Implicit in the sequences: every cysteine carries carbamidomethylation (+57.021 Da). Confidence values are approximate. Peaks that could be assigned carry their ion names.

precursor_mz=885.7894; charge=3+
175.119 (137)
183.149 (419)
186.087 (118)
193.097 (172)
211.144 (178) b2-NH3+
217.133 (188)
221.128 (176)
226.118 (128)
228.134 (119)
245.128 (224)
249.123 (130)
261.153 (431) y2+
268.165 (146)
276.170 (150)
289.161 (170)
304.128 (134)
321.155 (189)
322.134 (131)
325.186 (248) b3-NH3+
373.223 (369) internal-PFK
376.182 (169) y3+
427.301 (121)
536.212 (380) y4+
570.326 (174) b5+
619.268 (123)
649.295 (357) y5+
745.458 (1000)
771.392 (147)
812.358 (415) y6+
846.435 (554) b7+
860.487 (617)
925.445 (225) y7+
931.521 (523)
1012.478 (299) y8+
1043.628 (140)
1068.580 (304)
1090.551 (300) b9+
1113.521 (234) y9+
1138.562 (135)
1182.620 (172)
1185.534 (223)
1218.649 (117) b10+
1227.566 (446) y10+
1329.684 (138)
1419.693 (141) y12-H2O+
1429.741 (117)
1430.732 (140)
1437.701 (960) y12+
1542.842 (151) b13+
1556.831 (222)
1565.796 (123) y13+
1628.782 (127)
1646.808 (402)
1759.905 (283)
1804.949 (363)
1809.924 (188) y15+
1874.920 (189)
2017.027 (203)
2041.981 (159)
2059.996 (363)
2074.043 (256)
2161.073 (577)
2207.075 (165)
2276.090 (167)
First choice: KVNIDFEPFKPINTSLYLCDNK, 0.99
Modified residues: only the fixed ones
Molecular formula: C121H187N29O36S
Calculated mass: 2654.3414 Da
Error: +1.9 ppm
Explained intensity: 39%
Bonds covered: 13 of 21
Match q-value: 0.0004
Observed mass: 2654.346 Da
Order not fixed by the main ion series: K1-D5, F6-E7, P8-F9, P11-I12, N21-K22

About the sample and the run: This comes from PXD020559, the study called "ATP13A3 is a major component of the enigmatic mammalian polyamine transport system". Sample from Cricetulus griseus. Recorded for this sample: strain: CHO cells; material: cells; extract: membrane fraction. Digested with trypsin. Acquisition instrument: Q Exactive HF. Multiply charged fragments may be listed at their singly charged m/z, since the data were charge-deconvoluted.